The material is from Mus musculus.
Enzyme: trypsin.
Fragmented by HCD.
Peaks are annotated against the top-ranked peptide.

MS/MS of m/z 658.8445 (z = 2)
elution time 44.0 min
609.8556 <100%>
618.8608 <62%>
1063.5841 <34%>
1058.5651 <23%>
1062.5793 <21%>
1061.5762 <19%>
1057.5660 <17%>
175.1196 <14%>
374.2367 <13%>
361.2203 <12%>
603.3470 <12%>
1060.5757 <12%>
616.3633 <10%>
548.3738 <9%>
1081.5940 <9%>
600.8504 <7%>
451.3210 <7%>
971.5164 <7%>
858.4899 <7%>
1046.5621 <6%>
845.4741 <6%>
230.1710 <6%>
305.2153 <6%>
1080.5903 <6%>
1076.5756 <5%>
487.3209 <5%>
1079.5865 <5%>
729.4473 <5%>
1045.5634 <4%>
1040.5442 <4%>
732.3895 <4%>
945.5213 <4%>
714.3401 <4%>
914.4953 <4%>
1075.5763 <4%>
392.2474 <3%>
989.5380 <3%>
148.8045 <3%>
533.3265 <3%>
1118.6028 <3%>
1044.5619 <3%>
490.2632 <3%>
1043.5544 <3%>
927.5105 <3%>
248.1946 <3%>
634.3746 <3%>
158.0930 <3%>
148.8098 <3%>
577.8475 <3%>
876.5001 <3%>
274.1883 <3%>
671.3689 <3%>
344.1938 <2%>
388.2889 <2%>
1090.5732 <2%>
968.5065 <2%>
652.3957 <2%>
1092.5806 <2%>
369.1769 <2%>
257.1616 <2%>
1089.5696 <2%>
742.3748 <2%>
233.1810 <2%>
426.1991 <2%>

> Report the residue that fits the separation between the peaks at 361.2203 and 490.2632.
The difference is 129.0429, which corresponds to glutamate (E), residue mass 129.0426.

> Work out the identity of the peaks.
ion	m/z
y1	175.1196
y2	274.1883
y3	361.2203
y4	490.2632
y5	603.3470
y6	732.3895
y7	845.4741
b3	714.3401
y1-NH3	158.0930
y2-NH3	257.1616
y3-NH3	344.1938
b2-H3PO4	487.3209
b3-H3PO4	616.3633
b4-H3PO4	729.4473
b5-H3PO4	858.4899
b6-H3PO4	945.5213
prec-H3PO4^2	609.8556
tag ion	305.2153

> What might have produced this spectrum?
(tmtpro)-S(ph)IELESVR
Certainty: 0.99

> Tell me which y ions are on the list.
y1, y2, y3, y4, y5, y6 and y7.

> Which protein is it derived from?
Neurofilament medium polypeptide (Nefm, P08553), residues 326 to 333.

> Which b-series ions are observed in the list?
b3.